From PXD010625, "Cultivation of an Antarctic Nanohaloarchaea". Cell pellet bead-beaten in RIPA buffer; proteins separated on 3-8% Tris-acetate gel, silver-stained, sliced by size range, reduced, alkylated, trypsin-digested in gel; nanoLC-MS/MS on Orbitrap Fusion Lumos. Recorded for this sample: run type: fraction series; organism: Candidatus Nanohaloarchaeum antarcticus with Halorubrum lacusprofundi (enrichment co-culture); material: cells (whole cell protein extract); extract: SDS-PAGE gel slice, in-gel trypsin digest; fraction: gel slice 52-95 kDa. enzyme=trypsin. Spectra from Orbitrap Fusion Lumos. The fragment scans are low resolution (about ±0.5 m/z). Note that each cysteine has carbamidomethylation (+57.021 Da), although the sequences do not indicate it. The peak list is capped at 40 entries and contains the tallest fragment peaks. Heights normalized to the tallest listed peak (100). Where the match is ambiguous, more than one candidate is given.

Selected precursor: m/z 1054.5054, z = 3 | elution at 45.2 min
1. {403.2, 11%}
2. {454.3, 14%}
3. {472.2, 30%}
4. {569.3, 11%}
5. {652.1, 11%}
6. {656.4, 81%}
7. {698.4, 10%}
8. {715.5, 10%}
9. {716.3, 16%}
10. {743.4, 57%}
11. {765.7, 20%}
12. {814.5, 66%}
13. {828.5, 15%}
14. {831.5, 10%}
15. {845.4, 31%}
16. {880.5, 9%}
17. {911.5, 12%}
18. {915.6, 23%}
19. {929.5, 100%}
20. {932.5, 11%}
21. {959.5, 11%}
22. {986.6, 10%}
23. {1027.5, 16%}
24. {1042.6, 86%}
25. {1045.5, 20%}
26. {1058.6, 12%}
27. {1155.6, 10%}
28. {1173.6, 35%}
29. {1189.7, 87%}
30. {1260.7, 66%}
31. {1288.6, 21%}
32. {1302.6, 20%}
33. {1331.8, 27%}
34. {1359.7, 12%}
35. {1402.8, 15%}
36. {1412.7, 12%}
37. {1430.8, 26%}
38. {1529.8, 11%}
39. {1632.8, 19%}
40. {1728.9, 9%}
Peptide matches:
- TGQANPFESLQEQVDDAAAFLDASPGVLDR - 99%
Mods: none
Formula: C136H209N37O50
Monoisotopic mass: 3160.4949 Da
Precursor error: -0.2 ppm
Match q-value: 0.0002
Assigned peaks:
403.2 → y3
454.3 → b5-18
472.2 → b5
569.3 → b6
652.1 → b12^2
656.4 → y6
698.4 → b7-18
716.3 → b7
743.4 → y7
814.5 → y8
828.5 → b8-17
845.4 → b8
880.5 → b16^2
911.5 → y9-18
929.5 → y9
932.5 → b9
1027.5 → b10-18
1042.6 → y10
1045.5 → b10
1155.6 → b11-18
1173.6 → b11
1189.7 → y11
1260.7 → y12
1302.6 → b12
1331.8 → y13
1402.8 → y14 or y26^2
1412.7 → b13-18
1430.8 → b13
1529.8 → b14
1632.8 → y16